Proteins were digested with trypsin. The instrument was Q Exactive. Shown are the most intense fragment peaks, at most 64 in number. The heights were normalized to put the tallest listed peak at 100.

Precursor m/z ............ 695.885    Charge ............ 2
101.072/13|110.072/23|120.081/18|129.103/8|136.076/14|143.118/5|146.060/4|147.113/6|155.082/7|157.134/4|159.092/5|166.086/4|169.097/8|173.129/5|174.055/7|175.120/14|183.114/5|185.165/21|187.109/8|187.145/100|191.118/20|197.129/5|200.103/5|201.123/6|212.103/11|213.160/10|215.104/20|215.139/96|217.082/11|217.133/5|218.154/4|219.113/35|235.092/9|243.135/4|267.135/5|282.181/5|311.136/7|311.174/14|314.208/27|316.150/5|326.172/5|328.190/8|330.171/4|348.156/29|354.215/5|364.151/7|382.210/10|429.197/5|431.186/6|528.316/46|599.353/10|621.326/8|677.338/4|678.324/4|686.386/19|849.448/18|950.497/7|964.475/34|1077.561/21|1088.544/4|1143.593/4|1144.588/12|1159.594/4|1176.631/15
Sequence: TIVIDYSAPNVAK (prob. 0.99)
Mods: none
Chemical formula: C63H103N15O20
Theoretical neutral mass: 1389.7504 Da
Measured neutral mass: 1389.755 Da
Order taken from the database: T1-I2, P9-A12
Fragment assignments:
- a2, 187.145
- b2, 215.139
- y5, 528.316
- y9, 964.475
- b3, 314.208
- internal-IV-CO, 185.165
- y10, 1077.561
- y7, 686.386
- y8, 849.448
- y11, 1176.631
- internal-PNV, 311.174
- imm(Y), 136.076
- internal-PN, 212.103
- y6, 599.353
- internal-IV, 213.160
- internal-APNV, 382.210
- y1-H2O, 129.103
- internal-VID, 328.190
- internal-AP, 169.097
- y2-NH3, 201.123
- y1, 147.113
- b2-H2O, 197.129
- y11-NH3, 1159.594